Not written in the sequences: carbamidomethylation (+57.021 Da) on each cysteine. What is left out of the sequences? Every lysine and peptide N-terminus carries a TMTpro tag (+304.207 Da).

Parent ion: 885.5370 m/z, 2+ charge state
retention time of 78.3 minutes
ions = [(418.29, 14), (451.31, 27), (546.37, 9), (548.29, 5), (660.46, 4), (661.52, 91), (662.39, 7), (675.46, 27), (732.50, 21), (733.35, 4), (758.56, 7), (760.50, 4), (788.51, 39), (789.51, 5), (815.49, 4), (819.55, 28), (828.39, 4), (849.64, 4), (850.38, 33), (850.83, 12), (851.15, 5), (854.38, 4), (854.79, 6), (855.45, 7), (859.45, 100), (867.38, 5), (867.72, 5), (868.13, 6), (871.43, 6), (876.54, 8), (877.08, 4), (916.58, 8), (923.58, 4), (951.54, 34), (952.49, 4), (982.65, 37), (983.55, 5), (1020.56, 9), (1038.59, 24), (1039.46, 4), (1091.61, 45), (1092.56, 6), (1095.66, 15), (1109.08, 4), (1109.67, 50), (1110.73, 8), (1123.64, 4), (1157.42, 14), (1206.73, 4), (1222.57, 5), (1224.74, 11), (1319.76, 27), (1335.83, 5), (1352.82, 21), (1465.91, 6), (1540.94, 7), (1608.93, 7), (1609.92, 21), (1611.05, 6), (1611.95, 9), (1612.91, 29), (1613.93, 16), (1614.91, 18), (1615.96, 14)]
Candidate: LQEIYSAPIK, almost certain
Mods: only the fixed ones
Chemical formula: C70[13C]14H138N14[15N]4O22
Monoisotopic mass: 1769.0584 Da
Backbone bonds with an ion: 8 of 9
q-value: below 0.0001
Protein: Inosine-5'-monophosphate dehydrogenase (KY5_4859, A0A291QED8)
Position in protein: 123-132
Protein's organism: Streptomyces formicae
Stretches of unproven order: P8-I9
What each peak is: b1+ (418.29), y1+ (451.31), b2+ (546.37), y7++ (548.29), y3+ (661.52), y3+ 13C (662.39), b3+ (675.46), y4+ (732.50), y4+ 13C (733.35), a4+ (760.50), b4+ (788.51), b4+ 13C (789.51), y5+ (819.55), p-H2O++ (876.54), a5+ (923.58), b5+ (951.54), b5+ 13C (952.49), y6+ (982.65), y6+ 13C (983.55), b6-H2O+ (1020.56), b6+ (1038.59), b6+ 13C (1039.46), b7-H2O+ (1091.61), y7+ (1095.66), b7+ (1109.67), b7+ 13C (1110.73), y8+ (1224.74), b9+ (1319.76), y9-NH3+ (1335.83), y9+ (1352.82)

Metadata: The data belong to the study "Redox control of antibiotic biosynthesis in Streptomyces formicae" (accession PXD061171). The specimen is from Streptomyces formicae. The sample: material: whole-cell biomass; medium: SFM agar; time: 5 days growth. Protease: trypsin. Instrument = Orbitrap Eclipse; fragmentation = CID. Low-resolution MS/MS; allow 0.5 m/z on fragment masses.